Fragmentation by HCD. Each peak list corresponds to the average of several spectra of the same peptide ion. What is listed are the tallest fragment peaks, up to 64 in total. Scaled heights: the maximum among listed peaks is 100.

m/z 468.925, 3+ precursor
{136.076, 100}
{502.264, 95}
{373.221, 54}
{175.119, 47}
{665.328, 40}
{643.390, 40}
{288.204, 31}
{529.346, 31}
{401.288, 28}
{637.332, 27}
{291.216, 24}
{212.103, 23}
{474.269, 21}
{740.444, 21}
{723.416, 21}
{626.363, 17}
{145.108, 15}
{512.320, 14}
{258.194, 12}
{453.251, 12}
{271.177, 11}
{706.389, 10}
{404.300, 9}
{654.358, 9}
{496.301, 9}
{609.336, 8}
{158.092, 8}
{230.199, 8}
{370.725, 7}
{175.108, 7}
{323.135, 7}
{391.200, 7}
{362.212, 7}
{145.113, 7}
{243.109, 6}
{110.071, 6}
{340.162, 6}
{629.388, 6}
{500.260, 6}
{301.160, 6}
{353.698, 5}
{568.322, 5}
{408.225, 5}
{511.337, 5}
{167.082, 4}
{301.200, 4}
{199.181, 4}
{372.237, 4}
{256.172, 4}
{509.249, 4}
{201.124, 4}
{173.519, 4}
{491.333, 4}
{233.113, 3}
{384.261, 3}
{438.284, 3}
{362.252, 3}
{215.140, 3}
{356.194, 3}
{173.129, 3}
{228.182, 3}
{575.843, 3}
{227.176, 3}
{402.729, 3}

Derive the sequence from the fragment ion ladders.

The precursor at m/z 468.925 with charge 3+ has a neutral mass of 1403.753 Da.

Stepping through the y ions from the C-terminus, beginning from water plus a proton (19.018):
y1 175.119: +156.101 = R
y2 288.204: +113.085 = L/I
y3 401.288: +113.084 = L/I
y4 529.346: +128.058 = Q
y5 643.390: +114.044 = N
y6 740.444: +97.054 = P
The gap from the last y ion to the whole peptide (MH+) is 664.32, which corresponds to an unresolved gap

b ladder, read from the N-terminal end, beginning with a proton (1.007):
b1 258.194: +257.187 = L/I with the terminal +144.10
b2 373.221: +115.027 = D
b3 502.264: +129.043 = E
b4 665.328: +163.064 = Y

For the matched peptide, (itraq4)-IDEYPNQLLR, the calculated mass is 1403.753 Da. The masses do not tell L from I, so that choice is not read from the ladders.

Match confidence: 99%
Fragment assignments:
y1: 175.12
y2: 288.20
y3: 401.29
y4: 529.35
y5: 643.39
y6: 740.44
y6^2: 370.73
b1: 258.19
b2: 373.22
b3: 502.26
b4: 665.33
y1-NH3: 158.09
y2-NH3: 271.18
y3-NH3: 384.26
y4-H2O: 511.34
y4-NH3: 512.32
y5-NH3: 626.36
y6-NH3: 723.42
y6-NH3^2: 362.21
a1: 230.20
a3: 474.27
a4: 637.33
internal LL-CO: 199.18
internal PN: 212.10
internal LL: 227.18
internal NQ: 243.11
internal PNQ: 340.16
internal NQL: 356.19
internal PNQL: 453.25
imm. Y: 136.08
whole tag: 145.11